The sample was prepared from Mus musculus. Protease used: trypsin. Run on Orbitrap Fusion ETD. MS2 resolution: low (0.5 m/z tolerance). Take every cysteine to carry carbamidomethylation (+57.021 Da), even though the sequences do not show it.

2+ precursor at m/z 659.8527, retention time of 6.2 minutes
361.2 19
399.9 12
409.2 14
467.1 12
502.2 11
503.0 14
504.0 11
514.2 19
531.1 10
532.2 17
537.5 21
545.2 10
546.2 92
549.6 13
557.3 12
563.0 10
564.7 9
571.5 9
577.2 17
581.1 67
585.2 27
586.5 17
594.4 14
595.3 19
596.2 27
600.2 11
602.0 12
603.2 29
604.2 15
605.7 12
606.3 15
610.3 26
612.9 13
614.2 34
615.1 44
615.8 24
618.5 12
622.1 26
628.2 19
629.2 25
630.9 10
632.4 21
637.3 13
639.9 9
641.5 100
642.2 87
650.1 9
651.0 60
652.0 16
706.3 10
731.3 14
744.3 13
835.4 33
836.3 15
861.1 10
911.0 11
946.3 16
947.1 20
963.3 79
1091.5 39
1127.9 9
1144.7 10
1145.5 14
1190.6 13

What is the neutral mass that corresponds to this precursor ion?
1317.691 Da = 2 × (m/z − 1.00728).

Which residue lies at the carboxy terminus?
R = arginine.

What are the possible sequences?
KVKQEESESVR [firm, 99%]

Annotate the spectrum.
* 546.2 = y9++
* 963.3 = y8
* 651.0 = precursor-H2O++
* 1091.5 = y9
* 835.4 = y7
* 361.2 = y3
* 595.3 = b5-H2O
* 577.2 = y5
* 836.3 = y7 isotope
* 1190.6 = y10
* 706.3 = y6
* 1144.7 = b10

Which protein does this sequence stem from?
Platelet-activating factor acetylhydrolase (Pla2g7, Q60963), residues 207 to 217.

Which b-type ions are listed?
b10.

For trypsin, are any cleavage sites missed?
Yes, 2: after K1 and K3.

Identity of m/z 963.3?
Peak at m/z 963.3, assigned y8: the last 8 residues (QEESESVR), charge 1+.